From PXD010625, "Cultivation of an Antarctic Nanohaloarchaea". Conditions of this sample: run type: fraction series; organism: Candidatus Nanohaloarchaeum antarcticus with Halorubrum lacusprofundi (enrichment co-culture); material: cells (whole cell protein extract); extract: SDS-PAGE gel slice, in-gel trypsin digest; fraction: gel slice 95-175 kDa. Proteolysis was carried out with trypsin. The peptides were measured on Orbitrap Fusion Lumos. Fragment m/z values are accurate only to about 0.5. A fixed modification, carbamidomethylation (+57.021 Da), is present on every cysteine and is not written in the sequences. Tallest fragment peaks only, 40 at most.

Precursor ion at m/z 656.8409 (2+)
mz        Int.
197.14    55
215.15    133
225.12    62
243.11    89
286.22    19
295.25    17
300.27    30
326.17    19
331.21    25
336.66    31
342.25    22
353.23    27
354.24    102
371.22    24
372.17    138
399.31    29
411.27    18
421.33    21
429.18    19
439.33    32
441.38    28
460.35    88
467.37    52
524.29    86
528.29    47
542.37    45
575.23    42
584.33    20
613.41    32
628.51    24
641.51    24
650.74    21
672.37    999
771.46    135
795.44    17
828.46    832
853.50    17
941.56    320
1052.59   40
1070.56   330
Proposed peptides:
1. EIEIGVPDEVGR, 99%
Modifications: none | Chemical formula: C56H93N15O21 | Monoisotopic mass: 1311.6670 Da | Mass error: +0.2 ppm | Explained intensity: 88% | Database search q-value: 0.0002 | Measured neutral mass: 1311.667 Da | Residues whose order the peaks leave open: E1-I2, V10-R12
Assignments: 331.21 [y3 +VGR] | 460.35 [y4 +E] | 575.23 [y5 +D] | 672.37 [y6 +P] | 336.66 [y6^2] | 771.46 [y7 +V] | 828.46 [y8 +G] | 941.56 [y9 +I] | 1070.56 [y10 +E] | 243.11 [b2 +EI] | 372.17 [b3 +E] | 542.37 [b5 +IG] | 641.51 [b6 +V] | 853.50 [b8 +PD] | 1052.59 [y10-H2O] | 225.12 [b2-H2O] | 354.24 [b3-H2O] | 467.37 [b4-H2O] | 524.29 [b5-H2O] | 613.41 [a6] | 215.15 [a2 or y2-NH3]